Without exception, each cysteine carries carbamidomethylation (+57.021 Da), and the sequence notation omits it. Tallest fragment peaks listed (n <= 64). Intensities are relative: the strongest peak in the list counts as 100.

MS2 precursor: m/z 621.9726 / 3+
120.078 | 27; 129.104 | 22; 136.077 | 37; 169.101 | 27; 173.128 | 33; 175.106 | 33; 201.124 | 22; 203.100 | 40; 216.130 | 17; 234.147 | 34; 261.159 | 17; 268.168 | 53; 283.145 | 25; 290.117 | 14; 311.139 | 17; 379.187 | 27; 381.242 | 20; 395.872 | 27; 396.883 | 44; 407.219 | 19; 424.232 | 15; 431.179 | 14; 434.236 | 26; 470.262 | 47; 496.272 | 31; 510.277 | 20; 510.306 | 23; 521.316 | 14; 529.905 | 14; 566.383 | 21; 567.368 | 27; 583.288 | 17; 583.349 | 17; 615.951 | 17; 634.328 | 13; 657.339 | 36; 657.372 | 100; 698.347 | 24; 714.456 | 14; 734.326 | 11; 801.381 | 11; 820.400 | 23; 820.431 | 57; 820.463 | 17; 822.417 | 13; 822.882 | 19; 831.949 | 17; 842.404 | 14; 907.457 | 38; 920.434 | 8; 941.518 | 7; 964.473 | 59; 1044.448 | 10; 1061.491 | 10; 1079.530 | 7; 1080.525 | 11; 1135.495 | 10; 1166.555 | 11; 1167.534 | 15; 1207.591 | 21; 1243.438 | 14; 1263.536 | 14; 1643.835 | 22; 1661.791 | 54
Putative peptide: TTPAVLDSDGSYFLYSK, probability 0.99
PTMs: none
Molecular formula: C85H126N18O29
Theoretical neutral mass: 1862.8938 Da
Precursor mass error: +1.2 ppm
Intensity explained: 45%
Peak identities: y2 234.147, y5 657.372, y6 820.431, y7 907.457, y8 964.473, y10 1166.555, y15 1661.791, b2 203.100, b5 470.262, b6 583.349, y1-H2O 129.104, y2-H2O 216.130, y9-H2O 1061.491, y11-H2O 1263.536, y15-H2O++ 822.417, y15-NH3++ 822.882, a2 175.106, int. PAV 268.168, int. LDSD 431.179, immonium Y 136.077

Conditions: Peptides were produced with trypsin as the protease.